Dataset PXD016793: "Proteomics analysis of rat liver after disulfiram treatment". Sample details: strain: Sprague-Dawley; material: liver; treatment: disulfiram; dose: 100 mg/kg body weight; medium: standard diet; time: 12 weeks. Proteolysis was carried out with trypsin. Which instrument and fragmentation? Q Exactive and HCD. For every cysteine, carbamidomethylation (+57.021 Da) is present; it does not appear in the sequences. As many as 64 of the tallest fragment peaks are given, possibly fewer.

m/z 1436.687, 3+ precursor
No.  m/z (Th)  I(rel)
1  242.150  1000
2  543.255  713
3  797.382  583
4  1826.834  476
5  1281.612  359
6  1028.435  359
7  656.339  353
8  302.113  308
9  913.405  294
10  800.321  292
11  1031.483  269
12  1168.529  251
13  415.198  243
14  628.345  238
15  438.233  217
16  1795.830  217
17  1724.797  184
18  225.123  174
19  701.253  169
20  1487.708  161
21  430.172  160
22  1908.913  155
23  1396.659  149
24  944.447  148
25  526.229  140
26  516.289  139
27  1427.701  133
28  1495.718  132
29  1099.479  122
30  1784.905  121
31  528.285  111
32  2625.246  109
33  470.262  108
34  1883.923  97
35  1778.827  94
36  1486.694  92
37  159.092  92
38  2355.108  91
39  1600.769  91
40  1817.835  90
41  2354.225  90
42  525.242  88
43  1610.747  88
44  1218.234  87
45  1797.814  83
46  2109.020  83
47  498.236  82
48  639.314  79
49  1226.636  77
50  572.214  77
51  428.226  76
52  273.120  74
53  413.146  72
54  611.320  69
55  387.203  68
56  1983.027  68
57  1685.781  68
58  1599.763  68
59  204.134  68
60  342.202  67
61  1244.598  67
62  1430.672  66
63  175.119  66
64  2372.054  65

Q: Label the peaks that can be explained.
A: 204.134 [y2 +GK] | 438.233 [y4 +SF] | 797.382 [y7 +PFD] | 944.447 [y8 +F] | 1031.483 [y9 +S] | 1168.529 [y10 +H] | 1281.612 [y11 +L] | 1396.659 [y12 +D] | 1495.718 [y13 +V] | 1610.747 [y14 +D] | 1724.797 [y15 +N] | 1795.830 [y16 +A] | 1908.913 [y17 +L] | 2109.020 [y19 +SL] | 2625.246 [y25] | 1826.834 [y34++] | 242.150 [b2 +LQ] | 428.226 [b3 +W] | 543.255 [b4 +D] | 656.339 [b5 +I] | 1099.479 [b9] | 1817.835 [y34-H2O++] | 225.123 [b2-NH3] | 525.242 [b4-H2O] | 526.229 [b4-NH3] | 639.314 [b5-NH3] | 628.345 [a5] | 1430.672 [prec-H2O+++] | 302.113 [int. WD] | 342.202 [int. EVI] | 415.198 [int. WDI] | 430.172 [int. QWD] | 470.262 [int. QEVI] | 572.214 [int. PGECQ] | 701.253 [int. PGECQE] | 159.092 [imm(W)]

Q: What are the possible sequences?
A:
1) LQWDIPGECQEVIDASLSSASLLANDVDLHSFPFDSFGK: 99%

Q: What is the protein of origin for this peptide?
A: Carnitine O-palmitoyltransferase 1, liver isoform (Cpt1a, P32198), residues 518 to 556.

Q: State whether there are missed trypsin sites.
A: Zero missed sites.

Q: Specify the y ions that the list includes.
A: y2, y4, y7, y8, y9, y10, y11, y12, y13, y14, y15, y16, y17, y19, y25 and y34.